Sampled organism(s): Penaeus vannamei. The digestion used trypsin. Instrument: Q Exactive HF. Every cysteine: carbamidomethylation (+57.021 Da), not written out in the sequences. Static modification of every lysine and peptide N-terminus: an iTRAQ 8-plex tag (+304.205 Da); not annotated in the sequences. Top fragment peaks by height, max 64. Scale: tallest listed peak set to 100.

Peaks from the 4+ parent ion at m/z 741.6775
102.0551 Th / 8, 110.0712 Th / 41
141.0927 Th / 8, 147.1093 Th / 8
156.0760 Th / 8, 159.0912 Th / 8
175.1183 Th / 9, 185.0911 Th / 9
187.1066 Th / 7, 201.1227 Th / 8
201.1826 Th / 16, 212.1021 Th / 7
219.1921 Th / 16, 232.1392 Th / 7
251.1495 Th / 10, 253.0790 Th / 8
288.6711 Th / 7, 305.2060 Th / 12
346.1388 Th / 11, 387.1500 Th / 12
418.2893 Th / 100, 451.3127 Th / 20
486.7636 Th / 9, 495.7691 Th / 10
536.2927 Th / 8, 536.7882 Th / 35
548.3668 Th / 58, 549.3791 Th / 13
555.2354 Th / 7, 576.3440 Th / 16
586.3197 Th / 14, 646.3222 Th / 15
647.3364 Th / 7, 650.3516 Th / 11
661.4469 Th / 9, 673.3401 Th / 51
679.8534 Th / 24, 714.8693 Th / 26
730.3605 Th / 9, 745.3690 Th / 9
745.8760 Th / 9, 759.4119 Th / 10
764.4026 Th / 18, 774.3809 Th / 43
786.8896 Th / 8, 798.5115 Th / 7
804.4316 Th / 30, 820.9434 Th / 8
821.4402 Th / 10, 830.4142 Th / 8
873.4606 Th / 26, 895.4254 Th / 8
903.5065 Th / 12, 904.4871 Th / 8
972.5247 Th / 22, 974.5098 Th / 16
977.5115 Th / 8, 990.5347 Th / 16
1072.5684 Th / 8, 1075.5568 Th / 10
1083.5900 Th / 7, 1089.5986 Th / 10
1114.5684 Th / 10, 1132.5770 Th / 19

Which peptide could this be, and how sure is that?
1) RDPGVQDVQEVIQQGVLHLPK (confidence 0.99)

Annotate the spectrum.
ion	m/z
E immonium	102.0551
H immonium	110.0712
b2 2+	288.6711
y1	451.3127
b7 2+	536.7882
y2	548.3668
b2	576.3440
b8 2+	586.3197
b9 2+	650.3516
y3	661.4469
b10 2+	714.8693
b11 2+	764.4026
y4	798.5115
b12 2+	820.9434
b12 2+ isotope	821.4402
b15 2+	977.5115
b7	1072.5684
b17 2+	1083.5900